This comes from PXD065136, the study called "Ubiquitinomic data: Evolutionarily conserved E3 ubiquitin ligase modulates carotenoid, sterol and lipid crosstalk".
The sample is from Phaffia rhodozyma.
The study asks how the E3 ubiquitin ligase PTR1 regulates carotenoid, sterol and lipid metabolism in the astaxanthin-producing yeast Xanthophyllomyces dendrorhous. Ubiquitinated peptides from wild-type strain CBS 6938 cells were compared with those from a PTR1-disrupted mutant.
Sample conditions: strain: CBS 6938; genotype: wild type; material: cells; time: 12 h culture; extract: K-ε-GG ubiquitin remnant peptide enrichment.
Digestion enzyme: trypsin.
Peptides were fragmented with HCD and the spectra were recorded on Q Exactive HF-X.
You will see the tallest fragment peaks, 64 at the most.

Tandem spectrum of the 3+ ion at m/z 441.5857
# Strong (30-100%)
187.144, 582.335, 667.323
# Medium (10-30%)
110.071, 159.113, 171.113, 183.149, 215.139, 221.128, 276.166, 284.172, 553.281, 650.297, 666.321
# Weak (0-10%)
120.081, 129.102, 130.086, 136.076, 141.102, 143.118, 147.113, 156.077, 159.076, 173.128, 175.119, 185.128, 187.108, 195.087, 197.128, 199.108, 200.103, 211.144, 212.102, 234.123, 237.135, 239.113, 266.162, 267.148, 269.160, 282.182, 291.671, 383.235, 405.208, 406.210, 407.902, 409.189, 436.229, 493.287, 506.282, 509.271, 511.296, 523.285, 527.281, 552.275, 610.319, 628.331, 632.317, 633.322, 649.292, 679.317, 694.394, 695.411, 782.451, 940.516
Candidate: TPIASASIAQVHK
Est. probability: 0.99
Elemental formula: C58H99N17O18; Precursor error: -0.1 ppm; Backbone bonds with an ion: 10 of 12; Protein's organism: Phaffia rhodozyma; Observed mass: 1321.735 Da
Peaks accounted for: 147.113 is y1, 284.172 is y2, 511.296 is y4, 582.335 is y5, 291.671 is y5^2, 782.451 is y7, 506.282 is y10^2, 407.902 is y12^3, 199.108 is b2, 628.331 is b7, 940.516 is b10, 129.102 is y1-H2O, 130.086 is y1-NH3, 266.162 is y2-H2O, 267.148 is y2-NH3, 493.287 is y4-H2O, 523.285 is b6-H2O, 610.319 is b7-H2O, 171.113 is a2, 282.182 is internal-PIA, 436.229 is internal-AQVH, 527.281 is internal-PIASAS, 110.071 is Imm-H